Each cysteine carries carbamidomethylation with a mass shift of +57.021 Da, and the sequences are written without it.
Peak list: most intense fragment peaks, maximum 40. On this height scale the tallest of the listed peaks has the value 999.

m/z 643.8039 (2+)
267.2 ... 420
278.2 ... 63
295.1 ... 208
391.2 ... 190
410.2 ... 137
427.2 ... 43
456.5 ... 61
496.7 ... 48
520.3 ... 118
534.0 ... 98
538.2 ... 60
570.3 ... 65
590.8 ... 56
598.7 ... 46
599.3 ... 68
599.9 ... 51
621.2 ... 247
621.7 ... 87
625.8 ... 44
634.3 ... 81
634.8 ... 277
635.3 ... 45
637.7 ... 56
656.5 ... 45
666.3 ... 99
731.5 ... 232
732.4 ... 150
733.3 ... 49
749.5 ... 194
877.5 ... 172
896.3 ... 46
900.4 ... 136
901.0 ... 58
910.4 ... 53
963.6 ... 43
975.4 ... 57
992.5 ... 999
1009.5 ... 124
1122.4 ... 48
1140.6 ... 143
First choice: FFDQQTELMK, 0.99
Formula: C58H87N13O18S; Calculated monoisotopic mass: 1285.6013 Da; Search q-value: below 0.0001; Species: Prymnesium parvum; Residues whose order the peaks leave open: none
Annotation:
992.5,y8
267.2,a2
634.8,precursor-18^2
621.2,y5
295.1,b2
749.5,y6
391.2,y3
877.5,y7
1140.6,b9
410.2,b3
1009.5,b8
520.3,y4
666.3,b5
570.3,y9^2
278.2,y2
538.2,b4
975.4,y8-17
496.7,y8^2
896.3,b7

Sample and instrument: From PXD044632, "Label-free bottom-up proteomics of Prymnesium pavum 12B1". Organism of origin: Prymnesium parvum. Bottom-up label-free proteomics of the haptophyte alga Prymnesium parvum strain 12B1, aimed at finding tryptic peptides that confirm expression of the putative giant PKZILLA polyketide synthase proteins. One cell pellet was digested and injected three times as technical replicates. Sample conditions: strain: 12B1; material: lyophilized cell pellet; extract: tryptic peptides (urea/SDS lysate). Proteolytic enzyme: trypsin. Instrument = Orbitrap Fusion; fragmentation = CID. Fragment tolerance: 0.5 m/z.